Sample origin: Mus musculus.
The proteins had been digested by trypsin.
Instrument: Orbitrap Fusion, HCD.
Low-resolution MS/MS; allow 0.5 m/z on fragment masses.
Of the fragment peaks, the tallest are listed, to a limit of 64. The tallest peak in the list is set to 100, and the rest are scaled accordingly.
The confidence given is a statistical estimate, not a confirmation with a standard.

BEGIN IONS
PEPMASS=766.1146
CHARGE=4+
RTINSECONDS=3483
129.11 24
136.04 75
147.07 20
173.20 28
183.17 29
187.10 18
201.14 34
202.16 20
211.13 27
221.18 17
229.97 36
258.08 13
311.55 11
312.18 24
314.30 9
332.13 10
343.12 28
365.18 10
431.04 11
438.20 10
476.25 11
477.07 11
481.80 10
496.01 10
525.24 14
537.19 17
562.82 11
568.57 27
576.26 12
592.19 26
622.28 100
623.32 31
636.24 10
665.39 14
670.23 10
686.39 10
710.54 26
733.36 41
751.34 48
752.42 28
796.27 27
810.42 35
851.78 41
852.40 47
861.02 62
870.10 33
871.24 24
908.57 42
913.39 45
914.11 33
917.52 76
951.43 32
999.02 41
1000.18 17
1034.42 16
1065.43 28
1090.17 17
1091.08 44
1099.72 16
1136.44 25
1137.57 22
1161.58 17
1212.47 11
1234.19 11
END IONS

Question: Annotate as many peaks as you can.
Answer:
* 147.07 = y1
* 438.20 = y3
* 525.24 = y4
* 622.28 = y5
* 751.34 = y6
* 951.43 = y8
* 476.25 = y8^2
* 1065.43 = y9
* 852.40 = b7
* 1136.44 = b9
* 710.54 = b12^2
* 810.42 = b14^2
* 861.02 = b15^2
* 917.52 = b16^2
* 999.02 = b17^2
* 1099.72 = b19^2
* 129.11 = y1-H2O
* 258.08 = y2-NH3
* 908.57 = b16-H2O^2
* 733.36 = b19^3 or y6-H2O
* 136.04 = imm. Y
* 623.32 = y5 13C
* 752.42 = y6 13C
* 1137.57 = b9 13C

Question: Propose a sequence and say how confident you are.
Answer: TYM[+15.9949]GLRNHFPGEAETLYNSLEPSYQK
Estimated probability: 99%

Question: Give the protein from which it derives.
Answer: CLIP-associating protein 2 (Clasp2, Q8BRT1), residues 283 to 308.

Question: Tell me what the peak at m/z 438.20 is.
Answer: m/z 438.20 is assigned as y3, that is, the last 3 residues (YQK), charge 1+.

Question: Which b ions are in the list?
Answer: b7, b9, b12, b14, b15, b16, b17 and b19.